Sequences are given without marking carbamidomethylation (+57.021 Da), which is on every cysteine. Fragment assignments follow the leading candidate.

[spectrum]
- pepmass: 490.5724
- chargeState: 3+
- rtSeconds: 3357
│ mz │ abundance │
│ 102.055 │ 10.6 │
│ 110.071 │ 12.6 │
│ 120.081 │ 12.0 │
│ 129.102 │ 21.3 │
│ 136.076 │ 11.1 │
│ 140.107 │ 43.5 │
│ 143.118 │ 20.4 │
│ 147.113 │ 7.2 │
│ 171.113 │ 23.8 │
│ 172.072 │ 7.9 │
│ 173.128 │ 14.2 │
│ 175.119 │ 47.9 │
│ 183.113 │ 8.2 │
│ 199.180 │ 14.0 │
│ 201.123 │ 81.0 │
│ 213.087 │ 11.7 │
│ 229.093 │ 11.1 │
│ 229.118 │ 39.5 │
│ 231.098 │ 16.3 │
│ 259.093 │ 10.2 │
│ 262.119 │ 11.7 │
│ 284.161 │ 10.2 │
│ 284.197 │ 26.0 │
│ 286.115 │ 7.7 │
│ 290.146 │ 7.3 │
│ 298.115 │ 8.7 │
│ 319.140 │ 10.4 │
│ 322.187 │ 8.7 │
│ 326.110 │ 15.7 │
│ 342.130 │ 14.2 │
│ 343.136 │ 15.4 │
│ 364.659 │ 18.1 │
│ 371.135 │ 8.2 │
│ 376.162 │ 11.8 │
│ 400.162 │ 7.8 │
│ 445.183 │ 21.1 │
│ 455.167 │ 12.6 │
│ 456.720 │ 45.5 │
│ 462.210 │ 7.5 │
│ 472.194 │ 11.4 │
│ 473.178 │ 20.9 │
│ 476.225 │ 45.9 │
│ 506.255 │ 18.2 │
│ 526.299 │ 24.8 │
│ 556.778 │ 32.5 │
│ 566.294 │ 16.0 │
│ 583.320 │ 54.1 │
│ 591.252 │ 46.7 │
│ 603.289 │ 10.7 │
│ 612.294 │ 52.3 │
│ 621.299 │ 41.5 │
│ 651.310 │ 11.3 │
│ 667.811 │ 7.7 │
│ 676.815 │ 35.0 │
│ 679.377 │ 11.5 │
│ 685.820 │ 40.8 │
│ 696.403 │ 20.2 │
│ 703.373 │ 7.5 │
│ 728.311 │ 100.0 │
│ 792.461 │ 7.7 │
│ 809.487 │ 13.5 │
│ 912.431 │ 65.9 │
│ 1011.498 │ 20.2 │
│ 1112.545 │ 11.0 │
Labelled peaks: 175.119: y1, 290.146: y2, 476.225: y3, 591.252: y4, 728.311: y5, 364.659: y5(2+), 912.431: y6, 456.720: y6(2+), 1011.498: y7, 506.255: y7(2+), 1112.545: y8, 556.778: y8(2+), 621.299: y9(2+), 685.820: y10(2+), 229.118: b2, 612.294: y9-18(2+), 676.815: y10-18(2+), 201.123: a2, 213.087: int(ET-18), 231.098: int(ET), 259.093: int(EE), 284.197: int(VK(+56.03)), 322.187: int(K(+56.03)H), 102.055: imm(E), 110.071: imm(H)
Top hit: VEETVK(+56.03)HDWDR
P(correct): 90%
Modifications: propionylation on K6
Theoretical neutral mass: 1468.6947 Da
Mass error: +0.5 ppm
Matched intensity: 60%
Bond coverage: 10 of 10
Protein match: Thioredoxin reductase 1, cytoplasmic (TXNRD1, Q16881)
Position in protein: 240-250
Protein's organism: Homo sapiens
Order not fixed by the main ion series: none

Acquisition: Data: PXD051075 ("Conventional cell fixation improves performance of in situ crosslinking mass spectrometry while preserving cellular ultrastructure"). Species in the dataset: Escherichia coli and Homo sapiens. Sample details: strain: A549; material: cells; treatment: no fixation; dose: 1 mM labeling reagent; time: 30 min labeling; medium: Ham's F-12K with 10% FBS. Enzymatic digestion was performed using trypsin. Fragmentation was carried out by HCD, with Orbitrap Eclipse as the instrument.